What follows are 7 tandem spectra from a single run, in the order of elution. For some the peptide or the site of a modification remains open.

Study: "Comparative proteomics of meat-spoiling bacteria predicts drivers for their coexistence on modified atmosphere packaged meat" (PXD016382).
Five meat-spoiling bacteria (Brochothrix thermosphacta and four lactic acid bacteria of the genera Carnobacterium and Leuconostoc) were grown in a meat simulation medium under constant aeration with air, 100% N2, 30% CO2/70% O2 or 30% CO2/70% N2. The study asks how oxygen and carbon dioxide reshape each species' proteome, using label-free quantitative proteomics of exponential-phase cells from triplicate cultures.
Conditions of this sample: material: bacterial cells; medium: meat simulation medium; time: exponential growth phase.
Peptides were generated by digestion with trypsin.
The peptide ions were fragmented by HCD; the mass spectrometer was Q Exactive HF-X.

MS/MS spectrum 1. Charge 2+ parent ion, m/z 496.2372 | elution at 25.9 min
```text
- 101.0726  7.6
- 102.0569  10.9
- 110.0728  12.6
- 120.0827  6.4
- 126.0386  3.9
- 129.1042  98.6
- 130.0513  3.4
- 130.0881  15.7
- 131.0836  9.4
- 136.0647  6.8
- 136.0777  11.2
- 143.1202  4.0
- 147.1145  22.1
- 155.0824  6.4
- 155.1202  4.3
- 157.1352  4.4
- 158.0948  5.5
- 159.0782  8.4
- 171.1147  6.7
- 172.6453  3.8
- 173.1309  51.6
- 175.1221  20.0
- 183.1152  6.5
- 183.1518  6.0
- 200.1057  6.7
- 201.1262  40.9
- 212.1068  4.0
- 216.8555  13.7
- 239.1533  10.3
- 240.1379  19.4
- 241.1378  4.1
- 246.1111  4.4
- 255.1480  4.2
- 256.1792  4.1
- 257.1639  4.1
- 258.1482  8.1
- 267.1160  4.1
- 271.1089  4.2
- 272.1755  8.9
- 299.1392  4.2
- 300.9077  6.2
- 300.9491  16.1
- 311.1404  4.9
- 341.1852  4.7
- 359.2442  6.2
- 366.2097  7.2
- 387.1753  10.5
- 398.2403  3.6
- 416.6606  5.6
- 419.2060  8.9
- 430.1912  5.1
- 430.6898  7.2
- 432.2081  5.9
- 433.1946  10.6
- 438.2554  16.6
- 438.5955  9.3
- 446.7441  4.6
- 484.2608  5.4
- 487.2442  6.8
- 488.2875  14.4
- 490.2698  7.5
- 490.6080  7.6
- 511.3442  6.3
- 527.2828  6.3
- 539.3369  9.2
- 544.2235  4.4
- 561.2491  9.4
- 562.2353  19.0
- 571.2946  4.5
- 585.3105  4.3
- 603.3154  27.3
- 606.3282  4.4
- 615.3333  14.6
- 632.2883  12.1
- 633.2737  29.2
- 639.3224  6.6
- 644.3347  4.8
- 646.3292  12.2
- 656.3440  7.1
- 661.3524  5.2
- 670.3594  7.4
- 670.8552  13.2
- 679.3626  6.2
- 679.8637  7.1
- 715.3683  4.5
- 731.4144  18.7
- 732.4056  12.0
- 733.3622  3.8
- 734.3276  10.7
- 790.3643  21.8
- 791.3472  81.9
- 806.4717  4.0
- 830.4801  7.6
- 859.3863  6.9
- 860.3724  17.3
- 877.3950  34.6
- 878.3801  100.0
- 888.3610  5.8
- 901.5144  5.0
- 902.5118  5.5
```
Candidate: none found

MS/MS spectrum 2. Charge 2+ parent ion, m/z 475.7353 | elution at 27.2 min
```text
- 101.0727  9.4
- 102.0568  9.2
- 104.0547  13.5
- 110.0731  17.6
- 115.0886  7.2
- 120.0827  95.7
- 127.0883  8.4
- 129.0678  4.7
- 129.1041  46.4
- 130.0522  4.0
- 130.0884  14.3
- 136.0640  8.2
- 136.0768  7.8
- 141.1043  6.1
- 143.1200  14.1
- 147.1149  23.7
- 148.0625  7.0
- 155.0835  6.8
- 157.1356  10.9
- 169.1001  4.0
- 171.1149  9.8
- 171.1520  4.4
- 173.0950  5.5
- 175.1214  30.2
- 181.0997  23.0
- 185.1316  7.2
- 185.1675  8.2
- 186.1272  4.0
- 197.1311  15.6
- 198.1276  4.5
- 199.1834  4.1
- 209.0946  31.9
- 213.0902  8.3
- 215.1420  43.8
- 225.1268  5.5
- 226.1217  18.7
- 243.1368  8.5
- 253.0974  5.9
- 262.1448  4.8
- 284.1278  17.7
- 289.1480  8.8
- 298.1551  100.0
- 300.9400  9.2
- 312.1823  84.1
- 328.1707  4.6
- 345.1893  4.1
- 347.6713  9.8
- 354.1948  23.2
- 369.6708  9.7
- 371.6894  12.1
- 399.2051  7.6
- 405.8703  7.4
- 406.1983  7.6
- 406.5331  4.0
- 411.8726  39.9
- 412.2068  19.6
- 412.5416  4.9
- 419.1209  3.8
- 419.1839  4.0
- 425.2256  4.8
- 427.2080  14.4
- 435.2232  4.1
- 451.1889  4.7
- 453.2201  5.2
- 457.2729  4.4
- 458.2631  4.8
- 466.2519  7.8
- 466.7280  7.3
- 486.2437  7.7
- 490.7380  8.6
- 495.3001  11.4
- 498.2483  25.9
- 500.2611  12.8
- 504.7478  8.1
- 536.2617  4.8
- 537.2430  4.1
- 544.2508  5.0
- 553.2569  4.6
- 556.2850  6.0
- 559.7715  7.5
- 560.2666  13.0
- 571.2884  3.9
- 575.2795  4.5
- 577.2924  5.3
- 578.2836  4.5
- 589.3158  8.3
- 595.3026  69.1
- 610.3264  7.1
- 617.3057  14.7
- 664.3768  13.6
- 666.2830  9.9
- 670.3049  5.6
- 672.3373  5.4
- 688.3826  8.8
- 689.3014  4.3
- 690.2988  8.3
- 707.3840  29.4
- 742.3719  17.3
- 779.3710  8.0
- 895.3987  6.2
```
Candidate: (pyro)-EPFPADHR
Match confidence: 75%
Peak identities: 102.06: immonium E, 110.07: immonium H, 120.08: immonium F, 141.10: PA-CO internal, 169.10: PA internal, 175.12: y1, 181.10: a2, 209.09: b2, 253.10: DH internal, 284.13: PAD internal, 289.15: y5-H2O++, 298.16: y5++, 312.18: y2, 328.17: a3, 371.69: y6++, 425.23: a4, 427.21: y3, 453.22: b4, 466.73: precursor-H2O++, 498.25: y4, 577.29: y5-H2O, 595.30: y5, 742.37: y6

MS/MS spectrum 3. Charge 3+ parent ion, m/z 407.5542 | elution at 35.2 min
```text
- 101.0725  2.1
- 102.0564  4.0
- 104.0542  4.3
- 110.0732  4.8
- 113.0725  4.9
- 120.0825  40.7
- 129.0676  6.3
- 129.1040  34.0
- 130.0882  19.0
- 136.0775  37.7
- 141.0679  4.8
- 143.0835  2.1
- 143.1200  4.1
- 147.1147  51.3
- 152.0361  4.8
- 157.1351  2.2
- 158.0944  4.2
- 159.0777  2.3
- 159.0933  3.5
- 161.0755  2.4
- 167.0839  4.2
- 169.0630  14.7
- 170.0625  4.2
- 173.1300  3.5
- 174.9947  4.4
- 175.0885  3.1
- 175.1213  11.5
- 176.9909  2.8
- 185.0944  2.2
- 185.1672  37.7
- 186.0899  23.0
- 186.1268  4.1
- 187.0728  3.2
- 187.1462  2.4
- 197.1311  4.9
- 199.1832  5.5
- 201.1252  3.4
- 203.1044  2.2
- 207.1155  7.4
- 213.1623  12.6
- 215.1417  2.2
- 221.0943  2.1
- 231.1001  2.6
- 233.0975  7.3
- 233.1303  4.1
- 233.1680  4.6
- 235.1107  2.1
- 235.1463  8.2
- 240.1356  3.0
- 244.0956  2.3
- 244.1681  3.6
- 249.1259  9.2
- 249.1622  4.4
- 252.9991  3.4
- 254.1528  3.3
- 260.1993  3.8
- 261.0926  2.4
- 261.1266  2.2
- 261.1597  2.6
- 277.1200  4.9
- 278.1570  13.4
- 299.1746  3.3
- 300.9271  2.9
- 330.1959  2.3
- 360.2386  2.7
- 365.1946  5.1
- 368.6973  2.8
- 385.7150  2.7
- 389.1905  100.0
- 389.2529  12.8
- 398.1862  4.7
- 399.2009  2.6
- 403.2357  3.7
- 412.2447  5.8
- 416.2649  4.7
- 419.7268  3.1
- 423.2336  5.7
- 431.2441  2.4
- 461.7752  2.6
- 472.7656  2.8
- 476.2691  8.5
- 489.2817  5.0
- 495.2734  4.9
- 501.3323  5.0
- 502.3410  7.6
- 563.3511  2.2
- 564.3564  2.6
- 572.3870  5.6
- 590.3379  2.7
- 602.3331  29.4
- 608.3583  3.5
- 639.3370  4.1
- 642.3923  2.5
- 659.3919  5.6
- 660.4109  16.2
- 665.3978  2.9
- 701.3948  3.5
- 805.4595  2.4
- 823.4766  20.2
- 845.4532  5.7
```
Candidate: FEVGEGIEK(cam)R
Match confidence: 40%
Peak identities: 102.06: immonium E, 120.08: immonium F, 158.09: y1-NH3, 175.12: y1, 249.13: a2, 277.12: b2, 330.20: y5++, 360.24: y2, 385.72: y6-H2O++, 423.23: y7++, 472.77: y8++, 489.28: y3, 659.39: y5, 845.45: y7

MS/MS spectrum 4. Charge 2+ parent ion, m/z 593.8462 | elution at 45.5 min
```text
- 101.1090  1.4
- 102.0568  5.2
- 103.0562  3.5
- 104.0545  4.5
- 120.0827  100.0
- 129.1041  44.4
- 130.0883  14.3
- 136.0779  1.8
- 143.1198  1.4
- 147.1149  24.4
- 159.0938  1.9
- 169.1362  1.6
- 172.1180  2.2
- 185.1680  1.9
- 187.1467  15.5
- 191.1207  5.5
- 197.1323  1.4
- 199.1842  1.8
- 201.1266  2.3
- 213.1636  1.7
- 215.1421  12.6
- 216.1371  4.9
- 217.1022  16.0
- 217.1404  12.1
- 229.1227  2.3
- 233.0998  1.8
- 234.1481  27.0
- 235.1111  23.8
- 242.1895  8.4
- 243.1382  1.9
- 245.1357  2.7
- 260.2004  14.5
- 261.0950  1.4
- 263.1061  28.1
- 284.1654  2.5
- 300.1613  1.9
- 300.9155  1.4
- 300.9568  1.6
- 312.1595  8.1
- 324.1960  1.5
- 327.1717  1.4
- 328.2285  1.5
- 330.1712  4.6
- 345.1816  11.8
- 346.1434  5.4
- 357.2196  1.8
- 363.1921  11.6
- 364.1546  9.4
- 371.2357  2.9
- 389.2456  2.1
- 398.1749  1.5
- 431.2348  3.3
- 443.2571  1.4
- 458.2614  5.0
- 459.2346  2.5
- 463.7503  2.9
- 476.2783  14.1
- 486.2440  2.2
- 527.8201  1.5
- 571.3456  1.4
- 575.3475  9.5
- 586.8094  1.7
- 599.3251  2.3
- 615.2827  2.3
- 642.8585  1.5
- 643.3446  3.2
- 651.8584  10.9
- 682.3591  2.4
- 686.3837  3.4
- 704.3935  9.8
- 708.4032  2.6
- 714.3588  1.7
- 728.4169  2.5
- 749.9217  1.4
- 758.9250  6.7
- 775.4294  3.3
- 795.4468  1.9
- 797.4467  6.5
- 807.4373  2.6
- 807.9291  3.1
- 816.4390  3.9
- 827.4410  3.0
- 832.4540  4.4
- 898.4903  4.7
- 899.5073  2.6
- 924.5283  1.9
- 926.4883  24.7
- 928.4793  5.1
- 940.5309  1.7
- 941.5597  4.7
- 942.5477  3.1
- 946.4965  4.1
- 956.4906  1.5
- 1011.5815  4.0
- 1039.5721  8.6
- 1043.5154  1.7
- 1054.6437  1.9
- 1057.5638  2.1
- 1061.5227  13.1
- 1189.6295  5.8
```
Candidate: unknown

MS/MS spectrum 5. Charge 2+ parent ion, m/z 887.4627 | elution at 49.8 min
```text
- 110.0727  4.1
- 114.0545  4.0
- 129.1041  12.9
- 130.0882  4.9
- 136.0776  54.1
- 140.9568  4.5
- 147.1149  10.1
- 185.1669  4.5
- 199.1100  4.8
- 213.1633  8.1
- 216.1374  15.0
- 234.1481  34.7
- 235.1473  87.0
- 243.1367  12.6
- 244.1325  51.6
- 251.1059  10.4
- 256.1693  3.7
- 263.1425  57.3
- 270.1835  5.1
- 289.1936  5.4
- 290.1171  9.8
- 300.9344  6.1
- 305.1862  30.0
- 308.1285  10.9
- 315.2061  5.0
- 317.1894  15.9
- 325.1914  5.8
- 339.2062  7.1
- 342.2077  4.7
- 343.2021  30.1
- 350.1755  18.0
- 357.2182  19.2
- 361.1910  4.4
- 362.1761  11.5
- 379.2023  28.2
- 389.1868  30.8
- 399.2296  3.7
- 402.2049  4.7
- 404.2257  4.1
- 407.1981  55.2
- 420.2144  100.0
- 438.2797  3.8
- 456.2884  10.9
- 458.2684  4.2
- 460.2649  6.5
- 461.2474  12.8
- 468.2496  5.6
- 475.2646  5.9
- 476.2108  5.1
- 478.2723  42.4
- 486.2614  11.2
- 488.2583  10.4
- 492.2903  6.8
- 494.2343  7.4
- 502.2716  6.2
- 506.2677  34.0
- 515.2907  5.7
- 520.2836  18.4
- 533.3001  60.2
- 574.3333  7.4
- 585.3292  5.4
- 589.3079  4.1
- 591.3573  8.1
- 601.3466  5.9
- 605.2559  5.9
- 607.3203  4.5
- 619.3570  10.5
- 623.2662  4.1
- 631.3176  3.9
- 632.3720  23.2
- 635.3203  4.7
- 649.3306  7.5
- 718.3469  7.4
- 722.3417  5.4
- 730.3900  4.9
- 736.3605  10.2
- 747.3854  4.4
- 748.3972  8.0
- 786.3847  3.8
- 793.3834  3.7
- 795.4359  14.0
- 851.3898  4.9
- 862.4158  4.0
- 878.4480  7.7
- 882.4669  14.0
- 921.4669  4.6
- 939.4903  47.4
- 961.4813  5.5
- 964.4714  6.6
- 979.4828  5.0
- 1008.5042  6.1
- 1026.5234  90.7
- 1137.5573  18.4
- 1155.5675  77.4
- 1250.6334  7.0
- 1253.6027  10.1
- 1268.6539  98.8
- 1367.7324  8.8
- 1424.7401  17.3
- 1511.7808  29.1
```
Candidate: VYSGVLESGSYVLN(deam)ASK
Match confidence: 99%
Peak identities: 129.10: y1-H2O, 130.09: y1-NH3, 136.08: immonium Y, 147.11: y1, 185.17: VL-CO internal, 213.16: VL internal, 216.14: y2-H2O, 234.15: y2, 235.15: a2, 243.14: LE internal, 244.13: SGV internal, 251.11: YS internal, 263.14: b2, 270.18: GVL internal, 290.12: YSG-H2O internal, 305.19: y3, 308.13: YSG internal, 342.21: VLE internal, 350.18: b3, 357.22: SGVL internal, 379.20: a4, 389.19: b4-H2O, 399.23: GVLE internal, 402.20: y4-H2O, 407.20: b4, 420.21: y4, 461.25: y9-H2O++, 478.27: a5, 488.26: b5-H2O, 506.27: b5, 515.29: y5-H2O, 533.30: y5, 591.36: a6, 601.35: b6-H2O, 619.36: b6, 632.37: y6, 730.39: b7-H2O, 747.39: y15-H2O++, 748.40: b7, 795.44: y7, 878.45: precursor-H2O++, 882.47: y8, 939.49: y9, 961.48: b10-H2O, 979.48: b10, 1008.50: y10-H2O, 1026.52: y10, 1137.56: y11-H2O, 1155.57: y11, 1250.63: y12-H2O, 1268.65: y12, 1367.73: y13, 1424.74: y14, 1511.78: y15

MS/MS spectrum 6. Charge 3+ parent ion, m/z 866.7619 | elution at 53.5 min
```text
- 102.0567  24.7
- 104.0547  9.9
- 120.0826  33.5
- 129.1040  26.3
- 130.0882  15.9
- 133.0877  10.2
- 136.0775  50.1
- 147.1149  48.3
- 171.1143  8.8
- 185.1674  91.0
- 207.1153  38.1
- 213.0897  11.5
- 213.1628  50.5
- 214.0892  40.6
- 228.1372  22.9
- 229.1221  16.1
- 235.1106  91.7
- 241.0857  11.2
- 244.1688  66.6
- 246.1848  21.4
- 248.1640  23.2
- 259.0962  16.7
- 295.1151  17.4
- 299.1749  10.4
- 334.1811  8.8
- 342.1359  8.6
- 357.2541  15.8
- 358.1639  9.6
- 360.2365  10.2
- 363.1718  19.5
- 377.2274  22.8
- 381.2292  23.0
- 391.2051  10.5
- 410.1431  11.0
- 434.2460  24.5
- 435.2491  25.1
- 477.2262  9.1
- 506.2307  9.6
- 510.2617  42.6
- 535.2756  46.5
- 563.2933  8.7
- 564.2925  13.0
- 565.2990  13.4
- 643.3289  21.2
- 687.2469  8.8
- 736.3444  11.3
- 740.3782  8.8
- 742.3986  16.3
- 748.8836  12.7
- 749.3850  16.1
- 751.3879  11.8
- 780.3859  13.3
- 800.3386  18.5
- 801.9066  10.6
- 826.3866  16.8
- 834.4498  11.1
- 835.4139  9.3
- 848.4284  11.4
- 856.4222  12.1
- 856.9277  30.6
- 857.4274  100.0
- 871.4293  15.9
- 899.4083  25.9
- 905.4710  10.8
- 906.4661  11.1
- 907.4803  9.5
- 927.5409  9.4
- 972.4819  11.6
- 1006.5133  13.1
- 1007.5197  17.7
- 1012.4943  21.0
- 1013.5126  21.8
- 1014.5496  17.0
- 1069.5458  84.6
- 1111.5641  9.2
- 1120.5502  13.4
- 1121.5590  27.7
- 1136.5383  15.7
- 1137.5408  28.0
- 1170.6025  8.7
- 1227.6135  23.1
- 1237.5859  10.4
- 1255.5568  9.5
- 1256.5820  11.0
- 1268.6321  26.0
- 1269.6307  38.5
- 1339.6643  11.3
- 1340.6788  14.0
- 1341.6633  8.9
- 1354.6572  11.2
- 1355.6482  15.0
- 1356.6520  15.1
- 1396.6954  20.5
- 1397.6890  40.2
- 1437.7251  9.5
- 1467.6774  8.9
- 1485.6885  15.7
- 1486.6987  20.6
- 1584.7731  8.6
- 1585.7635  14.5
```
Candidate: VIFM(ox)DGGYIVEEGTPTEVFDHPK with an M+2 precursor
Match confidence: 99%
Peak identities: 102.06: immonium E, 104.05: immonium M, 120.08: immonium F, 129.10: y1-H2O, 130.09: y1-NH3, 136.08: immonium Y, 147.11: y1, 185.17: a2, 213.16: b2, 244.17: y2, 334.18: GYI internal, 358.16: VEE internal, 360.24: b3, 381.23: y3, 391.21: GGYI internal, 410.14: FM(ox)D internal, 535.28: y9++, 643.33: y5, 736.34: b7, 742.40: y6, 835.41: b8-CH4SO, 899.41: b8, 972.48: y8, 1012.49: b9, 1069.55: y9, 1111.56: b10, 1170.60: y10, 1227.61: y11, 1356.65: y12, 1584.77: y14, 1585.76: y14 isotope

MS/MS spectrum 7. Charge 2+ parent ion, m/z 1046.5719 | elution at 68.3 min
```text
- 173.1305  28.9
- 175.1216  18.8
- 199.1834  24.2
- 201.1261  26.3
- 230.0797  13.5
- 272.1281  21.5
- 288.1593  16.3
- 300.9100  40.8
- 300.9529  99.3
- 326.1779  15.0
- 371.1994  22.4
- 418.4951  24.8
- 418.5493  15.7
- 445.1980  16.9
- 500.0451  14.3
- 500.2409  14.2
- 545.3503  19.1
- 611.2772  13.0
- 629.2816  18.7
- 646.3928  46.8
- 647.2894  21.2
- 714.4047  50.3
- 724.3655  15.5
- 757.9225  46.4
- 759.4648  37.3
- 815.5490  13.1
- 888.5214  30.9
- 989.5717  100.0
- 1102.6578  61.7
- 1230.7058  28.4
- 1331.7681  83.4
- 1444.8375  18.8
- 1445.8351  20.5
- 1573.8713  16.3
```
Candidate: TTSVEEITQLTELTSAVLR with an M+1 precursor
Match confidence: 99%
Peak identities: 175.12: y1, 272.13: b3-H2O, 288.16: TSV internal, 371.20: b4-H2O, 445.20: SVEE internal, 500.24: b5-H2O, 545.35: y5, 629.28: b6-H2O, 646.39: y6, 647.29: b6, 714.40: y13-NH3++, 759.46: y7, 888.52: y8, 989.57: y9, 1102.66: y10, 1230.71: y11, 1331.77: y12, 1444.84: y13, 1445.84: y13 isotope, 1573.87: y14